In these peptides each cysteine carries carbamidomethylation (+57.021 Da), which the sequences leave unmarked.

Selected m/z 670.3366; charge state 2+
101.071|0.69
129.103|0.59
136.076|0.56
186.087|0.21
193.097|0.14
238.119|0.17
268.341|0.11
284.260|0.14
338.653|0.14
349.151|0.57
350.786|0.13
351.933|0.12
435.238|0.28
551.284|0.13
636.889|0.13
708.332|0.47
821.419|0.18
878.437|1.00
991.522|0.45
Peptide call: YGQLGLGTDCKK
Match confidence: very likely, 90%
Alternative assignments: none found
PTMs: only the fixed ones
Error: -1.1 ppm
Matched intensity: 85%
Bonds covered: 5 of 11
Protein match: Probable E3 ubiquitin-protein ligase HERC4 (HERC4, Q5GLZ8)
Protein positions: 166-177
Taxon: Homo sapiens
Neutral mass: 1338.659 Da
What each peak is: Imm-Q (101.071) | y1-H2O+ (129.103) | Imm-Y (136.076) | int GQ (186.087) | a2+ (193.097) | b3+ (349.151) | y3+ (435.238) | y10-H2O++ (551.284) | y6+ (708.332) | y7+ (821.419) | y8+ (878.437) | y9+ (991.522)

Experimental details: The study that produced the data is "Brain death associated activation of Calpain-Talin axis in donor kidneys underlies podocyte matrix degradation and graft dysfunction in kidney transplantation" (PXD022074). Species of origin: Homo sapiens. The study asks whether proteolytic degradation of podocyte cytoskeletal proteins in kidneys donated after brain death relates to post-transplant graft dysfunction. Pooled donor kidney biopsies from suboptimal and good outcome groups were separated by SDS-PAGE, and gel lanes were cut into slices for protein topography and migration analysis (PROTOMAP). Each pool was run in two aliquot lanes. Experimental condition: run type: fraction series; material: kidney cortex biopsy, pooled; fraction: gel slice 07. Proteolysis: trypsin. Recorded on Q Exactive HF.